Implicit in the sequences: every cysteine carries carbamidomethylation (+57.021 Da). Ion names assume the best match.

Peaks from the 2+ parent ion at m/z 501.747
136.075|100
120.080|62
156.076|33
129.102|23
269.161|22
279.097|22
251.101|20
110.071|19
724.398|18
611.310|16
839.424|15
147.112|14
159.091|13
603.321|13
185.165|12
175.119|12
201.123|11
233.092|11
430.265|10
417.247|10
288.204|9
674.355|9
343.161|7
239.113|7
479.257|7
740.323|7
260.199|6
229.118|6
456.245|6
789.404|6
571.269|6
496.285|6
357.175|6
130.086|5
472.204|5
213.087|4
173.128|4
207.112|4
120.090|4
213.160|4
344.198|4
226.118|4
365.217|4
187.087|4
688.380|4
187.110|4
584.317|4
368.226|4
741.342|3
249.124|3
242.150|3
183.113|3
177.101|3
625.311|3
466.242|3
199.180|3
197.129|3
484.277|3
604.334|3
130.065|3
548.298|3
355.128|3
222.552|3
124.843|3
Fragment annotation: imm(H) 110.071 | imm(Y) 136.075 | y1 156.076 | int VL-CO 185.165 | int DL-CO 201.123 | int VL 213.160 | int DL 229.118 | a2 251.101 | y2 269.161 | b2 279.097 | int DQV 343.161 | int LDQ 357.175 | y3 368.226 | int LDQV 456.245 | int DLDQ 472.204 | y4-NH3 479.257 | y4 496.285 | y5 611.310 | y6 724.398 | y7 839.424
Possible sequences:
#1 YDLDQVLH (very high, 99%)
Modified residues: none
Elemental formula: C45H67N11O15
Monoisotopic mass: 1001.4818 Da
Intensity explained: 52%
Bond coverage: 7 of 7
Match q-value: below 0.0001

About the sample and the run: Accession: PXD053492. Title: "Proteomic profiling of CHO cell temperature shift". Sample source (organism): Cricetulus griseus. Sample details: strain: CHO-K1 (monoclonal antibody producing); material: cells; medium: SFM-II; treatment: temperature shift to 31 °C. Digestion: trypsin. Fragmentation: HCD; instrument: Orbitrap Eclipse.